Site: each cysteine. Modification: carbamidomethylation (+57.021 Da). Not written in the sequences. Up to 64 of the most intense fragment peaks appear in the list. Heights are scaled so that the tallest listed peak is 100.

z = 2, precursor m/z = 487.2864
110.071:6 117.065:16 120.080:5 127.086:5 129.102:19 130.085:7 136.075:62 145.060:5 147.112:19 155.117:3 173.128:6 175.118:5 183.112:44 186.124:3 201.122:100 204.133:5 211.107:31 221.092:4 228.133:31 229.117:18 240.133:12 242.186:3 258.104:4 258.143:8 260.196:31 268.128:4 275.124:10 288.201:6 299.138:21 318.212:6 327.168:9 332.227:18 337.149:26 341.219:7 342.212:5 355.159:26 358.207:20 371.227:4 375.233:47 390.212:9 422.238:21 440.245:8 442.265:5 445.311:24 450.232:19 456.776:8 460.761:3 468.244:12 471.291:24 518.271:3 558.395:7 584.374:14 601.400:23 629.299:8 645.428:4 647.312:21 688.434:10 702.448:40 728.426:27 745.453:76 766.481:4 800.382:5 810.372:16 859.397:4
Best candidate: EVGSIIGK(carb)K
Confidence in the match: 90%
Calculated monoisotopic mass: 972.5604 Da
Explained intensity: 49%
Cleavages seen: 6 of 8
Neutral mass: 972.558 Da
Matched peaks: y1 147.112; y2 318.212; y3 375.233; y5 601.400; y6 688.434; y7 745.453; b2 229.117; y1-18 129.102; y1-17 130.085; y3-17 358.207; y4-17 471.291; y5-17 584.374; y7-17 728.426; b2-18 211.107; b3-18 268.128; b4-18 355.159; b5-18 468.244; a2 201.122; a3 258.143; GS-28 internal 117.065; GS internal 145.060; IGK(carb) internal 342.212; GSII internal 371.227

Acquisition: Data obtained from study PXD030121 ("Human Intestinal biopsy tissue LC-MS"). Species of origin: Homo sapiens. Conditions of this sample: material: colon biopsy tissue; clinical group: severe ulcerative colitis; treatment: none (no infliximab history). The proteins were cleaved with trypsin. The fragmentation method was HCD, and the measurements were made on Orbitrap Exploris 480.